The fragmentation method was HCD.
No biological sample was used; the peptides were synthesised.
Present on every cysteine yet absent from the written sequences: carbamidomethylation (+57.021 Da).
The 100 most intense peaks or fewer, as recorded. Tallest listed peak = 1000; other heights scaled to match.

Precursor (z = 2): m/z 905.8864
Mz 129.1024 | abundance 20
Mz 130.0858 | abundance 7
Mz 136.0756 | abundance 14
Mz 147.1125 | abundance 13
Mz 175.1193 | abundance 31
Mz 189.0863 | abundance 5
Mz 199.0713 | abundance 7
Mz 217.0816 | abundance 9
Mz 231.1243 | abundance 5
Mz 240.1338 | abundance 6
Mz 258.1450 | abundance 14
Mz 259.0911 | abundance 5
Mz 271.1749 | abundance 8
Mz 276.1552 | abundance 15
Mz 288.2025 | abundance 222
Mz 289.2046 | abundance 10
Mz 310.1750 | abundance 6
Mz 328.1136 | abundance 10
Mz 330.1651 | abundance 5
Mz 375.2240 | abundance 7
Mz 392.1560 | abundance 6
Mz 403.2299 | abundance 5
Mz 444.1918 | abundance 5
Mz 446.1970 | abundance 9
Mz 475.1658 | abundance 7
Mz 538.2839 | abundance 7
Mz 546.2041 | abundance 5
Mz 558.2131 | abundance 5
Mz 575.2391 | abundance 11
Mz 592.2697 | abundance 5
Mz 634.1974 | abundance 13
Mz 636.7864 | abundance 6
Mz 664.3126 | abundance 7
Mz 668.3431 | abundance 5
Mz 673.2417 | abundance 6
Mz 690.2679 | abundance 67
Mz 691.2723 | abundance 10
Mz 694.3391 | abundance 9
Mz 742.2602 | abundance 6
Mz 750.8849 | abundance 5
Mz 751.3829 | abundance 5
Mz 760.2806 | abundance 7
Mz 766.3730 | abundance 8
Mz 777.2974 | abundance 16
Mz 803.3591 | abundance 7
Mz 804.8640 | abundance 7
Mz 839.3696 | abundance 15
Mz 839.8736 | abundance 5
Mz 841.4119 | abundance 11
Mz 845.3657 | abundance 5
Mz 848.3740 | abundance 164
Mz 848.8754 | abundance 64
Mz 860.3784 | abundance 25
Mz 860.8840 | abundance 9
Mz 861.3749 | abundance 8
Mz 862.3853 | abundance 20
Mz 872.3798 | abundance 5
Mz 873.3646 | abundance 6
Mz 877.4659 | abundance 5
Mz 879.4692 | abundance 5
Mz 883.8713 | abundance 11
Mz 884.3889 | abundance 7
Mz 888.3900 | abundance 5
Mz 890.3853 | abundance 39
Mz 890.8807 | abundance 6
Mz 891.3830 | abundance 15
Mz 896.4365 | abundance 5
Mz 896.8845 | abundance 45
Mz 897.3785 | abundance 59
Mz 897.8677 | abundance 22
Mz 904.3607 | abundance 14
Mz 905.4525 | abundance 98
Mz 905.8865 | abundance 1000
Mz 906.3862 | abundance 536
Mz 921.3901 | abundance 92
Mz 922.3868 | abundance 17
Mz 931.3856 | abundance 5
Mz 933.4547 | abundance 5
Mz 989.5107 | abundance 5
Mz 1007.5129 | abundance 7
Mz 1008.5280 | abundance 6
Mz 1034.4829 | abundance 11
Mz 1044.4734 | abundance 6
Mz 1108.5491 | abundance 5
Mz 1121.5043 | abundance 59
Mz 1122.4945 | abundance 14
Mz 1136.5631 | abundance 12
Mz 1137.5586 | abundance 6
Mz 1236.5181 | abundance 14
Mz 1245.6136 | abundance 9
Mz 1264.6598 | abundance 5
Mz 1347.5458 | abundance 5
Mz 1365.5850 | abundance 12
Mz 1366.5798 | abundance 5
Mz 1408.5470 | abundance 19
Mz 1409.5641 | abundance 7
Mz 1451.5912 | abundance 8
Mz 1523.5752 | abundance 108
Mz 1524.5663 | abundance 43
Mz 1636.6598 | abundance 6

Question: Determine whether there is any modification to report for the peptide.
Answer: No.

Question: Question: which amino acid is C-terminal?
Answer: R (arginine).

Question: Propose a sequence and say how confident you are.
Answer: {"DSSREDSIPCTCDLR": "99%"}

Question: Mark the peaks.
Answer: 175.1193 y1, 288.2025 y2, 403.2299 y3, 664.3126 y5, 921.3901 y7, 1034.4829 y8, 1121.5043 y9, 1236.5181 y10, 1365.5850 y11, 804.8640 y13(2+), 848.3740 y14(2+), 446.1970 b4, 575.2391 b5, 690.2679 b6, 777.2974 b7, 890.3853 b8, 1408.5470 b12, 1523.5752 b13, 1636.6598 b14, 271.1749 y2-17, 839.3696 y14-18(2+), 558.2131 b5-17, 673.2417 b6-17, 760.2806 b7-17, 872.3798 b8-18, 873.3646 b8-17, 862.3853 a8, 896.8845 precursor-18(2+), 897.3785 precursor-17(2+), 905.8865 precursor(2+), 634.1974 internal-PCTCD, 289.2046 y2 13C, 691.2723 b6 13C, 839.8736 y14-18(2+) 13C, 848.8754 y14(2+) 13C, 891.3830 b8 13C, 906.3862 precursor(2+) 13C, 922.3868 y7 13C, 1366.5798 y11 13C, 1524.5663 b13 13C
Looks chimeric with: DTEEAKEQINNYVEK (2+, m/z 905.43): 147.1125 y1, 217.0816 b2, 276.1552 y2, 375.2240 y3, 475.1658 b4, 538.2839 y4, 546.2041 b5, 766.3730 y6, 1007.5129 y8, 1136.5631 y9, 1264.6598 y10